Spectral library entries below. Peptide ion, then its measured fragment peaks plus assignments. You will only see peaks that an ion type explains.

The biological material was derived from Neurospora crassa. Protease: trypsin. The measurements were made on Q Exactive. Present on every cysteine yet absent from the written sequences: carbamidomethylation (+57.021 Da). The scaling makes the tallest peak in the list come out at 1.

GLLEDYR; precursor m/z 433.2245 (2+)
102.06;0.03 = imm E,112.09;0.08 = imm R-NH3,136.08;0.16 = imm Y,143.12;0.74 = a2,157.11;0.04 = y1-H2O,
158.09;0.11 = y1-NH3,171.11;0.16 = b2,175.12;0.38 = y1,215.14;0.08 = int. LE-CO,243.13;0.05 = int. LE,
321.16;0.07 = y2-NH3,338.18;1.00 = y2,358.16;0.04 = int. LED,436.18;0.02 = y3-NH3,453.21;0.13 = y3,
564.24;0.03 = y4-H2O,582.25;0.17 = y4,695.34;0.20 = y5
Estimated probability: 0.99